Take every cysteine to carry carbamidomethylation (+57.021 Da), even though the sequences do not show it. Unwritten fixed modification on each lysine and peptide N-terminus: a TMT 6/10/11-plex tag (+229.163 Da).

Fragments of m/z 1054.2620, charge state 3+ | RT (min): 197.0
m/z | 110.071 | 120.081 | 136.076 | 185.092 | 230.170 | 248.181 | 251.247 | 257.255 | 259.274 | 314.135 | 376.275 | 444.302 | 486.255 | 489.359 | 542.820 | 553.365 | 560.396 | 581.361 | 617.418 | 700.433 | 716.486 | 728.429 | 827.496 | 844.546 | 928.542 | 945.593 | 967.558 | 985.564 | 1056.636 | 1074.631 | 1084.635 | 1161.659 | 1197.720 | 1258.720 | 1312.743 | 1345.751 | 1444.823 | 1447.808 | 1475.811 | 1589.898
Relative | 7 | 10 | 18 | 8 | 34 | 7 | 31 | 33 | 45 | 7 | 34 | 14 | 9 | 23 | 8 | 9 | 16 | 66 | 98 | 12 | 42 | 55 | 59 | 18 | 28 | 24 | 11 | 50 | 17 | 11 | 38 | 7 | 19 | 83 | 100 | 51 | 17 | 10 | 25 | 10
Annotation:
110.071,imm H
120.081,imm F
136.076,imm Y
185.092,internal SP
230.170,tag ion
314.135,internal PSE
376.275,y1
444.302,b2
489.359,y2
542.820,b8^2
553.365,a3
560.396,y3
581.361,b3
617.418,y4
700.433,a4
716.486,y5
728.429,b4
827.496,b5
844.546,y6
928.542,b6
945.593,y7
967.558,b7-H2O
985.564,b7
1056.636,a8
1074.631,y8
1084.635,b8
1161.659,y9
1197.720,b9
1258.720,y10
1312.743,b10
1345.751,y11
1444.823,y12
1447.808,a11
1475.811,b11
Assignment: TLHFVTGVIDYLQVSPSETQVGALK (0.99)
Modified residues: only the fixed ones
Molecular formula: C139[13C]8H236N32[15N]2O42
Error: +1.8 ppm
Bond coverage: 22 of 24
Organism: Mytilus galloprovincialis
Measured neutral mass: 3159.764 Da

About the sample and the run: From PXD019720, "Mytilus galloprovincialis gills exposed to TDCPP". Sample from Mytilus galloprovincialis. Digestion of the proteins employed trypsin. Instrument | LTQ Orbitrap Elite.